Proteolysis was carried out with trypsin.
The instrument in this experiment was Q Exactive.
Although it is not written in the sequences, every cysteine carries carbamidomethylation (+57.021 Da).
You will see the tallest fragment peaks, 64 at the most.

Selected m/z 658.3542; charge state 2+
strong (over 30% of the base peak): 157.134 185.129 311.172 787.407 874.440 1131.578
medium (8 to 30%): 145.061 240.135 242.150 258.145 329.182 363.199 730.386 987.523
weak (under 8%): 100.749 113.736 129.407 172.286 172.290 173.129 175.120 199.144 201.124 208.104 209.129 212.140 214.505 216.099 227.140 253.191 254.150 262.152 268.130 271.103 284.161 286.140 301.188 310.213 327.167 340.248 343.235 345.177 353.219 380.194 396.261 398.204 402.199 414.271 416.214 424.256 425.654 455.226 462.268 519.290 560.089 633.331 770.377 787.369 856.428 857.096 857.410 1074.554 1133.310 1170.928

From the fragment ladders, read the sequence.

The 2+ precursor at m/z 658.3542 corresponds to a neutral mass of 1314.694 Da.

We read the y series from the C-terminus, starting from water plus a proton (19.018):
y1 175.120: +156.102 = R
y2 262.152: +87.032 = S
y3 363.199: +101.047 = T
y4 462.268: +99.069 = V
y5 519.290: +57.022 = G
y6 633.331: +114.041 = N
y7 730.386: +97.055 = P
y8 787.407: +57.021 = G
y9 874.440: +87.033 = S
y10 987.523: +113.083 = L/I
y11 1074.554: +87.031 = S
y12 1131.578: +57.024 = G
Last y ion to MH+: 184.12 = a gap, perhaps A + L/I

From a start of one proton (1.007), the b ions read from the N-terminal end:
b2 185.129: +184.122 = a gap, perhaps A + L/I
b3 242.150: +57.021 = G
b4 329.182: +87.032 = S

These steps get as far as {184.122}GSLSGPNGVTSR, leaving the gaps open. L stands for leucine or isoleucine, which have the same mass.

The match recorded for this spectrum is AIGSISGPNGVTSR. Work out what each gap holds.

AI accounts for the 184.122 gap (calc. 184.121).
Peptide mass: 1314.689 Da (calculated).

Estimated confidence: 99%
Labelled peaks: int(GS) (145.061), a2 (157.134), int(SI-CO) (173.129), y1 (175.120), b2 (185.129), int(SI) (201.124), int(IGS-H2O) (240.135), b3 (242.150), int(IGS) (258.145), y2 (262.152), a4 (301.188), b4-H2O (311.172), b4 (329.182), int(GSIS) (345.177), y3 (363.199), b5-H2O (424.256), y4 (462.268), y5 (519.290), y6 (633.331), y7 (730.386), y8-NH3 (770.377), y8 (787.407), y9-H2O (856.428), y9-NH3 (857.410), y9 (874.440), y10 (987.523), y11 (1074.554), y12 (1131.578)